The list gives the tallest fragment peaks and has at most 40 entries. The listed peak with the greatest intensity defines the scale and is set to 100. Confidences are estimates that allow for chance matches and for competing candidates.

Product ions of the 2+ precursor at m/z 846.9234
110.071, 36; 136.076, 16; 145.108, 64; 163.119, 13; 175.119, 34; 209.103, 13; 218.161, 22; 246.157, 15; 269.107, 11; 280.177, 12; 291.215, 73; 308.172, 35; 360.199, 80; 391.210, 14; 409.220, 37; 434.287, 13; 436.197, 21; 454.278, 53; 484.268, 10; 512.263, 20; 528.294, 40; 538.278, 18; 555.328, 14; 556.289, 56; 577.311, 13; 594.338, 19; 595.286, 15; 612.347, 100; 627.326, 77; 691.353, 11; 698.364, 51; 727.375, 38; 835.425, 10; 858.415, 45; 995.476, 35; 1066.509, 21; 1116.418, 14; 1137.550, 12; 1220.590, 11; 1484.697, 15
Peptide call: [iTRAQ4plex]-YTFAAHMDGTYK[iTRAQ4plex] [high]
Calculated mass: 1691.8221 Da | Error: +6.0 ppm | Matched intensity: 75% | Cleavages seen: 11 of 11 | Observed mass: 1691.832 Da | Stretches of unproven order: none
Assignments: 110.071 [H immonium] | 136.076 [Y immonium] | 145.108 [tag ion] | 209.103 [internal AH] | 269.107 [internal HM] | 280.177 [a1] | 291.215 [y1] | 308.172 [b1] | 391.210 [b2-H2O] | 409.220 [b2] | 454.278 [y2] | 528.294 [a3] | 538.278 [b3-H2O] | 555.328 [y3] | 556.289 [b3] | 594.338 [y4-H2O] | 612.347 [y4] | 627.326 [b4] | 698.364 [b5] | 727.375 [y5] | 835.425 [b6] | 858.415 [y6] | 995.476 [y7] | 1066.509 [y8] | 1137.550 [y9]

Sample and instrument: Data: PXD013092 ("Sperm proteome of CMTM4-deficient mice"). Source organism: Mus musculus. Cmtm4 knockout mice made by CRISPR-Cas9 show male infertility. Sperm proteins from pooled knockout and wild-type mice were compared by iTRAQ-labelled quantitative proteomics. Conditions of this sample: material: sperm; itraq mix: Cmtm4 knockout and wild type. The enzyme used for digestion was trypsin. What were the spectra measured on? Q Exactive.